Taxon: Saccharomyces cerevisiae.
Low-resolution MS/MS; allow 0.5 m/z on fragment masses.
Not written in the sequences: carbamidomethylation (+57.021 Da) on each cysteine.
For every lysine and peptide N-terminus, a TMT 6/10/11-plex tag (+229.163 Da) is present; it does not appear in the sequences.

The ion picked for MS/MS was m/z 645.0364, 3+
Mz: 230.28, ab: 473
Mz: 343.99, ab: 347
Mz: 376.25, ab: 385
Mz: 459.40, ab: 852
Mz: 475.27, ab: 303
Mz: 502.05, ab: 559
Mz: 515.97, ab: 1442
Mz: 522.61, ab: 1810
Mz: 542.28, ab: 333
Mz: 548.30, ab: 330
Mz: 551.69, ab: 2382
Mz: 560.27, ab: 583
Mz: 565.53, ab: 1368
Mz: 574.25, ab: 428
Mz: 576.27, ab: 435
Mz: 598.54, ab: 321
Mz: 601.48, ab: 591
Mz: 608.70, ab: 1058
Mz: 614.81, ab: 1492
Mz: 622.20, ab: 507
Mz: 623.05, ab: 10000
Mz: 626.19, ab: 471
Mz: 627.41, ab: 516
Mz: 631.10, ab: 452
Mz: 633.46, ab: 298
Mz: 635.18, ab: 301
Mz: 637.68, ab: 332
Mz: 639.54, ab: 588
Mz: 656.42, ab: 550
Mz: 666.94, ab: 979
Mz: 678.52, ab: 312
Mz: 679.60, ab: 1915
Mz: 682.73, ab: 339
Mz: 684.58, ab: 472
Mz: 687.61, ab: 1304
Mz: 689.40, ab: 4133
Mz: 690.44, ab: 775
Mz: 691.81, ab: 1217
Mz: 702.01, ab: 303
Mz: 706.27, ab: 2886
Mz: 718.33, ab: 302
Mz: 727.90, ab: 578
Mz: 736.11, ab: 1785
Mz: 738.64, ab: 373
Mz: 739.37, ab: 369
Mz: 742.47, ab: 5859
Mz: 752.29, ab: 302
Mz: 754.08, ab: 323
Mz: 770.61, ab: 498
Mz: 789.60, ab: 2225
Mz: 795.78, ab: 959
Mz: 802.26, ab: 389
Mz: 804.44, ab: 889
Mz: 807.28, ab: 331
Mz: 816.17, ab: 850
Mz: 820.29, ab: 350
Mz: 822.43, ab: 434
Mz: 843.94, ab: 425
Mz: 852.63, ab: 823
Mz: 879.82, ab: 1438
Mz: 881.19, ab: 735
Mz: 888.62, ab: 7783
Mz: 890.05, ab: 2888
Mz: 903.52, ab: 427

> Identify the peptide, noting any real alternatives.
#1 NSEKLVDILCQR | very high

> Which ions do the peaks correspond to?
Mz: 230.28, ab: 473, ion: none
Mz: 343.99, ab: 347, ion: none
Mz: 376.25, ab: 385, ion: none
Mz: 459.40, ab: 852, ion: b4++
Mz: 475.27, ab: 303, ion: none
Mz: 502.05, ab: 559, ion: none
Mz: 515.97, ab: 1442, ion: b5++
Mz: 522.61, ab: 1810, ion: none
Mz: 542.28, ab: 333, ion: b3-H2O
Mz: 548.30, ab: 330, ion: none
Mz: 551.69, ab: 2382, ion: none
Mz: 560.27, ab: 583, ion: b3
Mz: 565.53, ab: 1368, ion: b6++
Mz: 574.25, ab: 428, ion: none
Mz: 576.27, ab: 435, ion: y4
Mz: 598.54, ab: 321, ion: none
Mz: 601.48, ab: 591, ion: none
Mz: 608.70, ab: 1058, ion: none
Mz: 614.81, ab: 1492, ion: none
Mz: 622.20, ab: 507, ion: none
Mz: 623.05, ab: 10000, ion: b7++
Mz: 626.19, ab: 471, ion: none
Mz: 627.41, ab: 516, ion: none
Mz: 631.10, ab: 452, ion: none
Mz: 633.46, ab: 298, ion: none
Mz: 635.18, ab: 301, ion: none
Mz: 637.68, ab: 332, ion: none
Mz: 639.54, ab: 588, ion: none
Mz: 656.42, ab: 550, ion: none
Mz: 666.94, ab: 979, ion: none
Mz: 678.52, ab: 312, ion: none
Mz: 679.60, ab: 1915, ion: b8++
Mz: 682.73, ab: 339, ion: none
Mz: 684.58, ab: 472, ion: none
Mz: 687.61, ab: 1304, ion: y9++
Mz: 689.40, ab: 4133, ion: y5
Mz: 690.44, ab: 775, ion: y5 isotope
Mz: 691.81, ab: 1217, ion: none
Mz: 702.01, ab: 303, ion: none
Mz: 706.27, ab: 2886, ion: none
Mz: 718.33, ab: 302, ion: none
Mz: 727.90, ab: 578, ion: none
Mz: 736.11, ab: 1785, ion: b9++
Mz: 738.64, ab: 373, ion: none
Mz: 739.37, ab: 369, ion: none
Mz: 742.47, ab: 5859, ion: none
Mz: 752.29, ab: 302, ion: none
Mz: 754.08, ab: 323, ion: none
Mz: 770.61, ab: 498, ion: none
Mz: 789.60, ab: 2225, ion: none
Mz: 795.78, ab: 959, ion: y11++
Mz: 802.26, ab: 389, ion: none
Mz: 804.44, ab: 889, ion: y6
Mz: 807.28, ab: 331, ion: none
Mz: 816.17, ab: 850, ion: b10++
Mz: 820.29, ab: 350, ion: none
Mz: 822.43, ab: 434, ion: none
Mz: 843.94, ab: 425, ion: none
Mz: 852.63, ab: 823, ion: none
Mz: 879.82, ab: 1438, ion: b11++
Mz: 881.19, ab: 735, ion: none
Mz: 888.62, ab: 7783, ion: none
Mz: 890.05, ab: 2888, ion: none
Mz: 903.52, ab: 427, ion: y7

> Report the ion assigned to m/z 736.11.
The ion at m/z 736.11 is b9++, corresponding to the first 9 residues (NSEKLVDIL), charge 2+.

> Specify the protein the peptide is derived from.
Intermembrane lipid transfer protein VPS13 (VPS13, Q07878), residues 920 to 931.

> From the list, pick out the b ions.
b3, b4, b5, b6, b7, b8, b9, b10 and b11.